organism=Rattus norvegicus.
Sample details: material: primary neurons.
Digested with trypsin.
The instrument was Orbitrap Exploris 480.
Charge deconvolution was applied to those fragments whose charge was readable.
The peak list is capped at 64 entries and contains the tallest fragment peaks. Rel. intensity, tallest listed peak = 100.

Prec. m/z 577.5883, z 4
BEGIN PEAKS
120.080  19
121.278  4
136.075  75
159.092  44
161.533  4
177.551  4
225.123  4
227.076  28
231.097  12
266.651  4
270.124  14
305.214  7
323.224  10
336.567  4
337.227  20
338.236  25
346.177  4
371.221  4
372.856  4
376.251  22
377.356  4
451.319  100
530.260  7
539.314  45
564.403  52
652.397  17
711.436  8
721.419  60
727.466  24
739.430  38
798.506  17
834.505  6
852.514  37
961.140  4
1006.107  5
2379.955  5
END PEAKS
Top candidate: (+304.21)-AYLSIWTELQAYIK(+304.21)
ID confidence: 99%
Elemental formula: C98[13C]14H173N19[15N]4O28
Precursor mass error: +3.0 ppm
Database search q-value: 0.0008
Protein: Adenylyl cyclase-associated protein 1 (Cap1, Q08163)
Position in protein: 184-197
Identified fragments:
y1	451.319
y2	564.403
y3	727.466
y4	798.506
b1	376.251
b2	539.314
b3	652.397
b4	739.430
b5	852.514
b4-H2O	721.419
b5-H2O	834.505
a4	711.436
internal TE	231.097
internal IWTE	530.260
imm Y	136.075
imm W	159.092
cleaved tag	305.214